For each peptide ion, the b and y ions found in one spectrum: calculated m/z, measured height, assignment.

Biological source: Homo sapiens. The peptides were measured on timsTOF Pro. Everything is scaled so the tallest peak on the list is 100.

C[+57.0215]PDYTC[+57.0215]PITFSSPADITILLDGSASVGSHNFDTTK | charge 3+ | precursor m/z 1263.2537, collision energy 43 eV
464.235 ... 23 (y4)
797.259 ... 19 (b6)
1006.459 ... 5 (y9)
1007.396 ... 23 (b8)
1255.512 ... 4 (b10)
1263.596 ... 100 (y12)
1267.125 ... 28 (y25(2+))
1522.677 ... 9 (y15)

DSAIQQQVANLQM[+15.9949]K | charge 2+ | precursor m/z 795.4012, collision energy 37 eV
274.103 ... 52 (b3)
387.187 ... 41 (b4)
422.207 ... 71 (y3)
515.246 ... 30 (b5)
535.291 ... 36 (y4)
643.305 ... 39 (b6)
649.334 ... 35 (y5)
720.371 ... 65 (y6)
771.363 ... 12 (b7)
819.439 ... 55 (y7)
870.432 ... 35 (b8)
947.498 ... 13 (y8)
1055.512 ... 27 (b10)
1075.556 ... 20 (y9)
1203.615 ... 100 (y10)

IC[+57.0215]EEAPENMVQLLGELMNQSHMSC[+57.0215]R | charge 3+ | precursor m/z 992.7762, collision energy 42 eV
403.165 ... 71 (b3)
532.207 ... 74 (b4)
603.244 ... 19 (b5)
696.794 ... 72 (y11(2+))
777.313 ... 88 (y6)
902.419 ... 73 (y15(2+))
1019.415 ... 37 (y8)
1074.423 ... 100 (b9)
1139.016 ... 81 (y19(2+))
1173.491 ... 32 (b10)
1187.542 ... 69 (y20(2+))
1223.061 ... 46 (y21(2+))
1352.103 ... 35 (y23(2+))
1449.603 ... 42 (y12)

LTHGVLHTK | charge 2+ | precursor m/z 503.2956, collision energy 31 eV
248.160 ... 38 (y2)
352.198 ... 36 (b3)
385.219 ... 49 (y3)
409.219 ... 34 (b4)
498.303 ... 47 (y4)
508.288 ... 93 (b5)
597.372 ... 34 (y5)
621.372 ... 94 (b6)
654.393 ... 100 (y6)
758.431 ... 23 (b7)
791.452 ... 41 (y7)
892.500 ... 41 (y8)

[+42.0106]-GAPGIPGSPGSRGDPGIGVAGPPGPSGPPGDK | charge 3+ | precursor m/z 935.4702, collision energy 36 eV
531.764 ... 73 (y12(2+))
567.283 ... 85 (y13(2+))
786.892 ... 98 (b18(2+))
900.455 ... 100 (b21(2+))
1015.008 ... 85 (y23(2+))
1133.559 ... 63 (y13)
1133.570 ... 37 (b13)
1135.562 ... 69 (y26(2+))
1232.627 ... 58 (y14)
1317.667 ... 71 (y30(2+))

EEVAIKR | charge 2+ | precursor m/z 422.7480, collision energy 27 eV
303.214 ... 27 (y2)
416.298 ... 33 (y3)
429.198 ... 27 (b4)
487.335 ... 100 (y4)
586.404 ... 39 (y5)
715.446 ... 27 (y6)

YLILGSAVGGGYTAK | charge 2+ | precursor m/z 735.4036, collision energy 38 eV
277.155 ... 32 (b2)
319.198 ... 19 (y3)
390.239 ... 68 (b3)
482.261 ... 43 (y4)
503.323 ... 26 (b4)
539.282 ... 28 (y5)
596.304 ... 48 (y6)
647.376 ... 30 (b6)
653.325 ... 30 (y7)
718.413 ... 24 (b7)
752.394 ... 36 (y8)
823.431 ... 18 (y9)
910.463 ... 28 (y10)
967.484 ... 100 (y11)
1080.568 ... 44 (y12)
1193.652 ... 23 (y13)
1306.737 ... 25 (y14)

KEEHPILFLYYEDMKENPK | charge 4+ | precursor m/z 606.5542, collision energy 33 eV
487.251 ... 63 (y4)
497.771 ... 71 (b8(2+))
524.246 ... 54 (b4)
554.313 ... 61 (b9(2+))
577.263 ... 65 (y9(2+))
615.346 ... 96 (y5)
621.299 ... 55 (b5)
658.795 ... 6 (y10(2+))
715.337 ... 62 (y11(2+))
734.383 ... 36 (b6)
746.387 ... 16 (y6)
781.898 ... 70 (b12(2+))
861.413 ... 33 (y7)
990.456 ... 26 (y8)
1107.620 ... 28 (b9)
1153.519 ... 21 (y9)
1270.683 ... 100 (b10)
1316.583 ... 49 (y10)

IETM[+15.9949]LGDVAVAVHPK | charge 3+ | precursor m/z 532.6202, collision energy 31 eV
361.221 ... 32 (y7(2+))
381.224 ... 49 (y3)
491.217 ... 100 (b4)
551.330 ... 48 (y5)
604.301 ... 40 (b5)
650.398 ... 31 (y6)
721.436 ... 22 (y7)
820.504 ... 41 (y8)
875.418 ... 34 (b8)
992.552 ... 29 (y10)
1105.636 ... 15 (y11)

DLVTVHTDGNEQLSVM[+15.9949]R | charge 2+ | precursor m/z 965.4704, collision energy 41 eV
328.187 ... 68 (b3)
528.303 ... 100 (b5)
665.362 ... 38 (b6)
749.397 ... 93 (y6)
766.409 ... 56 (b7)
938.458 ... 62 (b9)
992.483 ... 50 (y8)
1049.504 ... 44 (y9)
1164.531 ... 57 (y10)
1265.579 ... 42 (y11)
1309.602 ... 9 (b12)
1402.638 ... 50 (y12)

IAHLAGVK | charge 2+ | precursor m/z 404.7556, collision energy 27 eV
303.203 ... 75 (y3)
322.187 ... 90 (b3)
374.240 ... 39 (y4)
435.271 ... 82 (b4)
487.324 ... 64 (y5)
506.309 ... 59 (b5)
563.330 ... 25 (b6)
624.383 ... 100 (y6)
695.420 ... 40 (y7)

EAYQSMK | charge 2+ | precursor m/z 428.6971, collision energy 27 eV
278.153 ... 100 (y2)
365.185 ... 40 (y3)
493.244 ... 53 (y4)
656.307 ... 60 (y5)
727.344 ... 73 (y6)

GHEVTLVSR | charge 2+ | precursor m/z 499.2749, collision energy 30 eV
195.088 ... 23 (b2)
324.130 ... 36 (b3)
361.219 ... 36 (y3)
423.199 ... 21 (b4)
474.303 ... 35 (y4)
575.351 ... 32 (y5)
637.330 ... 35 (b6)
674.420 ... 100 (y6)
736.399 ... 23 (b7)
803.462 ... 74 (y7)
940.521 ... 33 (y8)

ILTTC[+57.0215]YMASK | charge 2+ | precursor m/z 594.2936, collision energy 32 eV
328.223 ... 90 (b3)
436.222 ... 82 (y4)
599.286 ... 100 (y5)
759.316 ... 65 (y6)
860.364 ... 66 (y7)
961.412 ... 77 (y8)
1074.496 ... 38 (y9)